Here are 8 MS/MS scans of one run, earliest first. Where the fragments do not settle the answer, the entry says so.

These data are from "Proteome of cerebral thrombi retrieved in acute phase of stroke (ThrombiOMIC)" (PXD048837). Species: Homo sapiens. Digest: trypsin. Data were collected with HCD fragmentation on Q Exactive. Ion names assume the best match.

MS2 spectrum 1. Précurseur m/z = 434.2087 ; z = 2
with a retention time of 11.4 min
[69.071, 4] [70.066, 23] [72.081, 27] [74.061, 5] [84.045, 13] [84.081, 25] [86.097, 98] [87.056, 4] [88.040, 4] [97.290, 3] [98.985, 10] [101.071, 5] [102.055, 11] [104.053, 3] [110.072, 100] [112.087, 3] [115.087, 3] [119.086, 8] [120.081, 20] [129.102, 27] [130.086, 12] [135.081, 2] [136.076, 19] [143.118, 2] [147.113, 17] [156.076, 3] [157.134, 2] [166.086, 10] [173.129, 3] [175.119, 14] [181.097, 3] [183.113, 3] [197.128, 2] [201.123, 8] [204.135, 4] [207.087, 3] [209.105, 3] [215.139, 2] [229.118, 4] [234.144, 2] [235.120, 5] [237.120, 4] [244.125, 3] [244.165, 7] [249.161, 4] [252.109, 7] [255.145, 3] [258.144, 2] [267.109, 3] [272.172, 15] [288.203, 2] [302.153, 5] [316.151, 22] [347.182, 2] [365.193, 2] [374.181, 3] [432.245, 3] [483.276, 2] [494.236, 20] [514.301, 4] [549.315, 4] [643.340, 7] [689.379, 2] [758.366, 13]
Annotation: y1 = 166.086, y2 = 237.120, y3 = 374.181, b2 = 252.109, b3 = 365.193, b4 = 494.236, b5(2+) = 316.151, b3-H2O = 347.182, int HA = 209.105, int EH = 267.109, immonium E-H2O = 84.045, immonium L/I = 86.097, immonium N = 87.056, immonium E = 102.055, immonium H = 110.072, immonium F = 120.081
Peptide candidates:
1. HNLEHAF, 30%
2. none of these, 70%

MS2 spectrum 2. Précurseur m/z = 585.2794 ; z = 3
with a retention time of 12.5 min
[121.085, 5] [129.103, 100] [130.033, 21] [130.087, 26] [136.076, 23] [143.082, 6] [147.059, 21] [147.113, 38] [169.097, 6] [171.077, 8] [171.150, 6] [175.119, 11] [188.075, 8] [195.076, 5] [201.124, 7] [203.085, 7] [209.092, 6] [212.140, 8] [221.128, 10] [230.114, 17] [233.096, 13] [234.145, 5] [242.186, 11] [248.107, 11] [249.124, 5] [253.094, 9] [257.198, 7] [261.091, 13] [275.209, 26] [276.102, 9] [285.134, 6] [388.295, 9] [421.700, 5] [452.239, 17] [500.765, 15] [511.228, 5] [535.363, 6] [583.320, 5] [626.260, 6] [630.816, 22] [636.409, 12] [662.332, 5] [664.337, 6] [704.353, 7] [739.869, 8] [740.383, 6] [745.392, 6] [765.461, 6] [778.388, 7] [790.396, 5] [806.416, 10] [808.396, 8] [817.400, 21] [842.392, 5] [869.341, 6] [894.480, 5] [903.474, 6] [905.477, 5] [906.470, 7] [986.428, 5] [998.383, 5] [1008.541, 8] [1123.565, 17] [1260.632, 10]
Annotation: y1 = 147.113, y2 = 275.209, y3 = 388.295, y4 = 535.363, y5 = 636.409, y6 = 765.461, y8 = 1008.541, y9 = 1123.565, y10 = 1260.632, y10(2+) = 630.816, y11(2+) = 704.353, y12(2+) = 739.869, y13(2+) = 790.396, b2 = 276.102, y1-H2O = 129.103, y1-NH3 = 130.087, y2-H2O = 257.198, a1 = 147.059, a2 = 248.107
Peptide candidates:
1. C[Propionamide]TAFHDNEETFLKK, 99%
Error: +1.3 ppm; Backbone bonds with an ion: 12 of 13

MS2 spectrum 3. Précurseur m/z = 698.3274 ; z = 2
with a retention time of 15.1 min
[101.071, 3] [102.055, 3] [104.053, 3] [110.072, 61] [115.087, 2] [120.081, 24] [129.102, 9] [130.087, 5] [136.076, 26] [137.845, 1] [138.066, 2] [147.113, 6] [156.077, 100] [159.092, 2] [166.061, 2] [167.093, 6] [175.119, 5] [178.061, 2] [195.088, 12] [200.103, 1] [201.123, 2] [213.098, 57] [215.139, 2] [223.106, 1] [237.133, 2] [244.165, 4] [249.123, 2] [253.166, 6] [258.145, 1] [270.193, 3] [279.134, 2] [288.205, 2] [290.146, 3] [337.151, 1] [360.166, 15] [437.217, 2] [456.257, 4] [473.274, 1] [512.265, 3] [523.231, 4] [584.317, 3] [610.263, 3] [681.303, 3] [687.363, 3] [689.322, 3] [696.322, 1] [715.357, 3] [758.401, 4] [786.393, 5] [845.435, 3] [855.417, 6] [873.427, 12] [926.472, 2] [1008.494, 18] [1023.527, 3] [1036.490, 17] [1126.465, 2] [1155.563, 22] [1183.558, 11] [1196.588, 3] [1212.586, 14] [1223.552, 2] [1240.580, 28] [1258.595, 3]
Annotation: y1 = 156.077, y2 = 213.098, y3 = 360.166, y4 = 523.231, y5 = 610.263, y6 = 681.303, y10 = 1126.465, b2 = 270.193, b4 = 456.257, b5 = 584.317, b6 = 715.357, b7 = 786.393, b8 = 873.427, b8(2+) = 437.217, b9 = 1036.490, b10 = 1183.558, b11 = 1240.580, y1-H2O = 138.066, y2-H2O = 195.088, b2-NH3 = 253.166, b8-H2O = 855.417, b11-NH3 = 1223.552, a6 = 687.363, a7 = 758.401, a8 = 845.435, a9 = 1008.494, a10 = 1155.563, a11 = 1212.586, p-H2O(2+) = 689.322, immonium Q = 101.071, immonium E = 102.055, immonium M = 104.053, immonium H = 110.072, immonium F = 120.081, immonium Y = 136.076
Peptide candidates:
1. LRGEQMASYFGH, 99%
Error: +0.1 ppm; Backbone bonds with an ion: 9 of 11

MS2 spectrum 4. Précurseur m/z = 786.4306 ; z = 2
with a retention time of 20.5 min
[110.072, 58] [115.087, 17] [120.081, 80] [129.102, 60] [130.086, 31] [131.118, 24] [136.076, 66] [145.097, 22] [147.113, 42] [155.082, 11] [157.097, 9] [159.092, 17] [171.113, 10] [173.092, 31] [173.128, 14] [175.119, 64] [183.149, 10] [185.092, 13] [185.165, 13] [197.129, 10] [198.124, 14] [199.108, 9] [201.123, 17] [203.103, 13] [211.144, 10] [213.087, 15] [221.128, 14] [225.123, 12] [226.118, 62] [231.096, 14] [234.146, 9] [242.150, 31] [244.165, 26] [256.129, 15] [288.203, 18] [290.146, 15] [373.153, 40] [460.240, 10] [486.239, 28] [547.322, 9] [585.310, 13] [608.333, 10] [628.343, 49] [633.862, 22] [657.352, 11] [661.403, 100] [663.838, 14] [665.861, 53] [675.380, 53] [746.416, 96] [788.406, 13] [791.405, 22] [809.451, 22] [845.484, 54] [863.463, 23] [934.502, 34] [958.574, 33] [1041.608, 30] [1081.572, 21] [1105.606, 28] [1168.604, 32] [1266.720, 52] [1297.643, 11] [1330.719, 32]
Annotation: y1 = 175.119, y5 = 547.322, y7 = 675.380, y8 = 746.416, y9 = 845.484, y10 = 958.574, y11 = 1105.606, y13 = 1330.719, y13(2+) = 665.861, b2 = 242.150, y11-CH4SO = 1041.608, y12-H2O(2+) = 608.333, y13-CH4SO = 1266.720, y13-CH4SO(2+) = 633.862, y13-NH3(2+) = 657.352, b2-NH3 = 225.123, int PQM[Oxidation] = 373.153, int PQM[Oxidation]L = 486.239, int PQM[Oxidation]LV = 585.310
Peptide candidates:
1. IQPQM[Oxidation]LVAGATSIAR, 99%
Error: -2.2 ppm; Backbone bonds with an ion: 8 of 14

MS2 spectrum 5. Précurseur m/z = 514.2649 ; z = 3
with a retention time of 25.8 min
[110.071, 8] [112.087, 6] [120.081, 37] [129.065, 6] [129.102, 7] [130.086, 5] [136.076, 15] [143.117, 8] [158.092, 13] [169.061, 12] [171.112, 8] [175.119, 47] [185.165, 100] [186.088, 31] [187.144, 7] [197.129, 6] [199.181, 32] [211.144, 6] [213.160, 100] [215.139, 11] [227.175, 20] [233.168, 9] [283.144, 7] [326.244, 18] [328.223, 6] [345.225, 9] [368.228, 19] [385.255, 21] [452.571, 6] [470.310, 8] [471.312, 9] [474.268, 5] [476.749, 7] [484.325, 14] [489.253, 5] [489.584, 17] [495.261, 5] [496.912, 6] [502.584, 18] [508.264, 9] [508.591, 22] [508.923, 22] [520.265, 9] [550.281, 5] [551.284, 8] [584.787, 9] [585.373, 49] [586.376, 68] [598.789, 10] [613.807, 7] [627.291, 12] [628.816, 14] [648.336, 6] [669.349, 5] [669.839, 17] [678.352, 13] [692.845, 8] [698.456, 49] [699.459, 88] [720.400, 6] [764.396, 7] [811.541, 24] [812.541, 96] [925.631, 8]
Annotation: nothing assigned
Peptide candidates: not identified

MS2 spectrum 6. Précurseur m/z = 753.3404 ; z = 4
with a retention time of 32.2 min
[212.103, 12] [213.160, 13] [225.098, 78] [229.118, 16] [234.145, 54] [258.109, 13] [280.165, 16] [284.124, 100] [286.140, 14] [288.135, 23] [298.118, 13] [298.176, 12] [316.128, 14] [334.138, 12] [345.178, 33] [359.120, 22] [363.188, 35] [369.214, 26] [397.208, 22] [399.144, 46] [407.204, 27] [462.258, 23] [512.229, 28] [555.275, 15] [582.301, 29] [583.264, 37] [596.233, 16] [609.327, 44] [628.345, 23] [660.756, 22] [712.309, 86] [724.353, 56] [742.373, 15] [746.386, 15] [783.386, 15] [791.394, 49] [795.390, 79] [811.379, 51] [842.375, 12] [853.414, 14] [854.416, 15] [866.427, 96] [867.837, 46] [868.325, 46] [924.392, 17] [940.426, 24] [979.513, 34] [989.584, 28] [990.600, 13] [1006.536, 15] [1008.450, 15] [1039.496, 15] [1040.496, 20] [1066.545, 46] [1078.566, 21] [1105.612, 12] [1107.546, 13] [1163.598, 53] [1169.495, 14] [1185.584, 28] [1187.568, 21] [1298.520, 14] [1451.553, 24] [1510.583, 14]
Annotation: y2 = 234.145, y3 = 363.188, y4 = 462.258, y5 = 609.327, y6 = 724.353, y7 = 795.390, y8 = 866.427, y9 = 979.513, y10 = 1066.545, y11 = 1163.598, y11(2+) = 582.301, y15(2+) = 791.394, b2 = 225.098, b3 = 399.144, b4 = 512.229, b5 = 583.264, b6 = 712.309, b7 = 811.379, b8 = 940.426, b10 = 1169.495, b15(2+) = 867.837, b16(2+) = 924.392, y3-H2O = 345.178, a5 = 555.275, a7 = 783.386, int EV = 229.118, int AAD = 258.109, int LPS-H2O = 280.165, int LPS = 298.176, int ADF = 334.138, int END = 359.120, int PSLA = 369.214
Peptide candidates:
1. SHC[Propionamide]IAEVENDEMPADLPSLAADFVESK, carrying a sodium ion in place of a proton (+21.982 Da) at an undetermined site, 90%

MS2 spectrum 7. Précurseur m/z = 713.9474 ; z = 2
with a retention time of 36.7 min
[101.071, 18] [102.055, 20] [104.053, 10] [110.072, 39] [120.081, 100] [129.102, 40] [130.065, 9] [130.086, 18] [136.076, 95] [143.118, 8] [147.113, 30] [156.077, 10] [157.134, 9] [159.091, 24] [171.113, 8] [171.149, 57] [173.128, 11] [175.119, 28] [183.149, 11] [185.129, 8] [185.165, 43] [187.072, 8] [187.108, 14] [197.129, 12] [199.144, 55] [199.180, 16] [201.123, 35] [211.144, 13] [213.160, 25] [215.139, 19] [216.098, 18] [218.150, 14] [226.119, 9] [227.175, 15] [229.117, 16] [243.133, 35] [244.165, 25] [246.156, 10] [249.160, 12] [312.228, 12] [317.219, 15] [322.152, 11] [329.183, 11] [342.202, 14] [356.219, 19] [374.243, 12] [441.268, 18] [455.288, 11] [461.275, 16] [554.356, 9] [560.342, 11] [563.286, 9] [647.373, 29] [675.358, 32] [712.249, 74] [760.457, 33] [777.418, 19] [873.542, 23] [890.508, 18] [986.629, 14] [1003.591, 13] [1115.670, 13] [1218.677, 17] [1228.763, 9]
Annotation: y1 = 147.113, y2 = 218.150, y3 = 317.219, y4 = 374.243, y5 = 461.275, y6 = 560.342, y7 = 647.373, y8 = 760.457, y9 = 873.542, y10 = 986.629, y11 = 1115.670, y12 = 1228.763, b2 = 199.144, b3 = 312.228, b4 = 441.268, b5 = 554.356, y1-H2O = 129.102, y1-NH3 = 130.086, y2-NH3 = 201.123, a2 = 171.149, int VIE = 342.202, int IEL = 356.219, int VIEL = 455.288, immonium E = 102.055
Peptide candidates:
1. VVIELLLSVSGVAK, 99%
Error: -0.3 ppm; Backbone bonds with an ion: 12 of 13

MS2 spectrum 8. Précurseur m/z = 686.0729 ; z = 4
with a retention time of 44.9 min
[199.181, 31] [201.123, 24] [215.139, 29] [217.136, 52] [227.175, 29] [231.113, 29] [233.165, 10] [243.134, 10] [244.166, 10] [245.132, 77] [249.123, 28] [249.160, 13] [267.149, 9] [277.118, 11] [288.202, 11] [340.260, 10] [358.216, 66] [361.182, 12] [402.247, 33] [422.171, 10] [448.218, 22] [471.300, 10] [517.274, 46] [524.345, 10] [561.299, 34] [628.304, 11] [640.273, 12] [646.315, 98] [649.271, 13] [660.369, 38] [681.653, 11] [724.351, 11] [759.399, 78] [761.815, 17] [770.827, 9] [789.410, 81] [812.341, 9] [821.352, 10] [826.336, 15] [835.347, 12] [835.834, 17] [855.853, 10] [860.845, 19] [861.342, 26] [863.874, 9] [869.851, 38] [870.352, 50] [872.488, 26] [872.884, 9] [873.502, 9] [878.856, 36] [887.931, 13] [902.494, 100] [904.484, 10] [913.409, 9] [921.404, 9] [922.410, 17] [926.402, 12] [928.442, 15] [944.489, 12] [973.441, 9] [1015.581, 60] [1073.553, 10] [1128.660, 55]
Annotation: y2 = 288.202, y3 = 402.247, y4 = 517.274, y5 = 646.315, y6 = 759.399, y7 = 872.488, y14(2+) = 872.884, b2 = 277.118, y5-H2O = 628.304, y14-H2O(2+) = 863.874, y15-H2O(2+) = 913.409, b3-H2O = 422.171, a2 = 249.123, int LLL = 340.260, int LFP = 358.216
Peptide candidates:
1. EFYLFPTVFDENESLLLEDNIR + a calcium ion in place of two protons (+37.947 Da) (site open), 40%
2. none of these, 60%